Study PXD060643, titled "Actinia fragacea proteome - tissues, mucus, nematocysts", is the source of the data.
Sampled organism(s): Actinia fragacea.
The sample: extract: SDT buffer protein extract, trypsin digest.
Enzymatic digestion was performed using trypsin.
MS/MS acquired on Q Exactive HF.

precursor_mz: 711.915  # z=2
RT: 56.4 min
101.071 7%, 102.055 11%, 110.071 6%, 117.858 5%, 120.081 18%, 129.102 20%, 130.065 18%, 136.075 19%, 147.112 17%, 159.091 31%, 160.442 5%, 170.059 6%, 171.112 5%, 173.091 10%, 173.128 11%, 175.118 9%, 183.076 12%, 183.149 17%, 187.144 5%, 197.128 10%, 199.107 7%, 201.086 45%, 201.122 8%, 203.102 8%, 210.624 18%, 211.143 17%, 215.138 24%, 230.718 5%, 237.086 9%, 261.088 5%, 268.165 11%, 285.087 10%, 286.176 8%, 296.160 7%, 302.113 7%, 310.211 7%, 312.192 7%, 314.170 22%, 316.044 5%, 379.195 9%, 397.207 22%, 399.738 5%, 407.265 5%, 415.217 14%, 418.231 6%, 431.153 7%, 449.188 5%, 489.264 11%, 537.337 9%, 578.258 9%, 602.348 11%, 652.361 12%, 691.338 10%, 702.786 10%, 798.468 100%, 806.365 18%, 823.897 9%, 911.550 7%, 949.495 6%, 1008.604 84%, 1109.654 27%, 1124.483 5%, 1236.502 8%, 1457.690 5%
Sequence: EAITPIPVIQVDK (almost certain)
Calculated mass: 1421.8130 Da; Share of listed intensity explained: 64%; Backbone bonds with an ion: 8 of 12; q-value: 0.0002; Protein match: Branchpoint-bridging protein (LOC116298489, A0A6P8IBH1); Order taken from the database: E1-A2, P7-V8, Q10-D12
Peak annotations: {"y7": 798.468, "y9": 1008.604, "b2": 201.086, "y10": 1109.654, "internal-IT": 215.138, "b4-H2O": 397.207, "b3": 314.170, "y1-H2O": 129.102, "internal-PI": 211.143, "internal-PI-CO": 183.149, "y1": 147.112, "b4": 415.217, "b2-H2O": 183.076, "internal-PVIQVD": 652.361, "y5": 602.348, "y4": 489.264, "a1": 102.055, "a2": 173.091, "internal-PV": 197.128, "internal-PVIQV": 537.337, "a3": 286.176, "internal-ITP": 312.192, "internal-IPV": 310.211, "imm. Q": 101.071, "y8": 911.550, "internal-TP": 199.107, "b3-H2O": 296.160, "internal-IT-CO": 187.144, "internal-TP-CO": 171.112, "y7(2+)": 399.738, "internal-PIPV": 407.265}